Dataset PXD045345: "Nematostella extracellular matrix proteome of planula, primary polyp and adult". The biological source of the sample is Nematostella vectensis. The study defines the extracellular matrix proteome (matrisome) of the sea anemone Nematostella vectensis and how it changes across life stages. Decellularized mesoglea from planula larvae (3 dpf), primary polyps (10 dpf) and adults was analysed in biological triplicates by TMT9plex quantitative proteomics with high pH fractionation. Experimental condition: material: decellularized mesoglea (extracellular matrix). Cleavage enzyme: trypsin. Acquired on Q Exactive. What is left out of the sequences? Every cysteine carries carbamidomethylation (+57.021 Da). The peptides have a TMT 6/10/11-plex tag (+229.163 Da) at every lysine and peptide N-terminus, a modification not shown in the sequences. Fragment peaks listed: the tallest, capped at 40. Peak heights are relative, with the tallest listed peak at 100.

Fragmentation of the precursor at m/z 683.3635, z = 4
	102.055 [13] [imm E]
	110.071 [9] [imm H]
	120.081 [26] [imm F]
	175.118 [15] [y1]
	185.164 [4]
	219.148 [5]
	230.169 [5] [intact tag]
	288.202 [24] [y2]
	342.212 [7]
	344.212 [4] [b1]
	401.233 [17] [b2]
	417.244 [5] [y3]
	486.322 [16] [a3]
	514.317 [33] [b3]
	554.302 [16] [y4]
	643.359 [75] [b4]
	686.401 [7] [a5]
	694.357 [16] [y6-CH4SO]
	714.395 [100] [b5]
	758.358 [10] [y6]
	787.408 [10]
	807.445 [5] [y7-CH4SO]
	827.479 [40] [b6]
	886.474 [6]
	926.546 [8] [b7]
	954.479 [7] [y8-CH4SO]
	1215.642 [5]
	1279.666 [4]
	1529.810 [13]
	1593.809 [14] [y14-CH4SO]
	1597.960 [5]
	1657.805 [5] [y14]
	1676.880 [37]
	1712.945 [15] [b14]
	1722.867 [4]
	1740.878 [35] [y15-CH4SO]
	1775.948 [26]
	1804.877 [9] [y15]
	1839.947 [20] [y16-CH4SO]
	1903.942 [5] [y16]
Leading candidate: NGIEAIVFSARPLDM[+15.9949]IGM[+15.9949]HELR, very high
Mods: oxidation on M15 and oxidation on M18
Calculated mass: 2729.4196 Da
Share of listed intensity explained: 81%
Bonds covered: 14 of 21
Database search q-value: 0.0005
Protein's organism: Nematostella vectensis
Measured neutral mass: 2729.425 Da
Residues the ladder does not order: S9-D14, M15-I16, G17-M18